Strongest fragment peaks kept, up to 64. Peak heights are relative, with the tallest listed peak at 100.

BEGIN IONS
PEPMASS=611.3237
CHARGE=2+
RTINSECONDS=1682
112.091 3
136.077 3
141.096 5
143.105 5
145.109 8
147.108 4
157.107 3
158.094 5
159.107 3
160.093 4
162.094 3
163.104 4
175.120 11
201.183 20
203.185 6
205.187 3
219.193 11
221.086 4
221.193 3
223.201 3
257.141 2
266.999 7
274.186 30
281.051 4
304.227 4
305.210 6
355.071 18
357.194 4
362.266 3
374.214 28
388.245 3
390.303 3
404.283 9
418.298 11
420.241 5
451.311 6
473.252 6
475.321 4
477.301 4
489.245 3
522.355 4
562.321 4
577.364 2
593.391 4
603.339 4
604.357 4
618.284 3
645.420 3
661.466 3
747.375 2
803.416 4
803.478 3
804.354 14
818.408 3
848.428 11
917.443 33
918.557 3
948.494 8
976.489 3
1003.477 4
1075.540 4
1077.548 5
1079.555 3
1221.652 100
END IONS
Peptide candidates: {"[iTRAQ8plex]-LGEEDAGAR": "99%"}
Mods: an iTRAQ 8-plex tag on the N-terminus; Precursor mass error: +2.0 ppm; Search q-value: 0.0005; Observed mass: 1220.633 Da; Residues whose order the peaks leave open: A6-G7
Explained peaks: 175.120 = y1 +R | 374.214 = y4 +AGA | 489.245 = y5 +D | 618.284 = y6 +E | 804.354 = y8 +GE | 418.298 = b1 +[iTRAQ8plex]-L | 475.321 = b2 +G | 604.357 = b3 +E | 848.428 = b5 +ED | 976.489 = b7 +AG | 158.094 = y1-NH3 | 357.194 = y4-NH3 | 390.303 = a1 | 948.494 = a7

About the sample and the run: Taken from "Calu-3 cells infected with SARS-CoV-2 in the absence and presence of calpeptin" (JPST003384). Sample organism: Homo sapiens. Conditions of this sample: strain: Calu-3; material: cells. Protein digestion was performed with trypsin. Measurements were performed with TripleTOF 5600 as the instrument.